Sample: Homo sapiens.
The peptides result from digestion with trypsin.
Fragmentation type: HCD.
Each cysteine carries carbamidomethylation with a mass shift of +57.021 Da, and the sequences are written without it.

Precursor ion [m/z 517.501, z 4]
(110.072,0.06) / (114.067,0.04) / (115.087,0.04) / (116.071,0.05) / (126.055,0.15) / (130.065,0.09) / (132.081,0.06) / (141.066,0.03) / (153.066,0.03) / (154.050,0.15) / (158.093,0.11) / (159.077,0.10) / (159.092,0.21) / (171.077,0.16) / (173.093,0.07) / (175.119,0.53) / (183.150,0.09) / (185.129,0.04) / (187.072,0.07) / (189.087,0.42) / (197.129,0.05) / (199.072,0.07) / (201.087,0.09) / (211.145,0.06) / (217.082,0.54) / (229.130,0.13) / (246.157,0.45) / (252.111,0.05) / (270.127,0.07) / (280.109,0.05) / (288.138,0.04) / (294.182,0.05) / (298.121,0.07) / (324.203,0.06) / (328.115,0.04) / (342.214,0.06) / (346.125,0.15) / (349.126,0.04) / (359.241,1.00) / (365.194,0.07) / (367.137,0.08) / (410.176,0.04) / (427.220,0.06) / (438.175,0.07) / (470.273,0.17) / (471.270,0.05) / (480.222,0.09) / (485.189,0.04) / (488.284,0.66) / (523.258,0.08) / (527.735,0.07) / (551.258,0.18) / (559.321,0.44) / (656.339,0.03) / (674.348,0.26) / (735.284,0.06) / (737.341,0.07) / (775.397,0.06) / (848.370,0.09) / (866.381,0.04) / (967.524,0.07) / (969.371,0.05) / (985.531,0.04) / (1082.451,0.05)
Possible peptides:
- SEEWADNHLPLTDAELAR (prob. 99%)
PTMs: none; Monoisotopic mass: 2065.9705 Da; Matched intensity: 77%; Observed mass: 2065.975 Da; Order not fixed by the main ion series: S1-E2, W4-H8, P10-L11
Fragment ions: 110.072 [immonium H] | 158.093 [y1-NH3] | 159.077 [int(AD-CO)] | 159.092 [immonium W] | 173.093 [int(AE-CO)] | 175.119 [y1] | 183.150 [int(LP-CO)] | 185.129 [int(LA)] | 187.072 [int(AD)] | 189.087 [a2] | 199.072 [b2-H2O] | 201.087 [int(AE)] | 211.145 [int(LP)] | 217.082 [b2] | 229.130 [y2-NH3] | 246.157 [y2] | 252.111 [int(NH)] | 328.115 [b3-H2O] | 342.214 [y3-NH3] | 346.125 [b3] | 359.241 [y3] | 365.194 [int(NHL)] | 367.137 [int(DNH)] | 427.220 [int(PLTD)] | 438.175 [int(ADNH)] | 470.273 [y4-H2O] | 480.222 [int(DNHL)] | 485.189 [b8++] | 488.284 [y4] | 559.321 [y5] | 656.339 [y6-H2O] | 674.348 [y6] | 775.397 [y7] | 967.524 [y9-H2O] | 969.371 [b8] | 985.531 [y9] | 1082.451 [b9]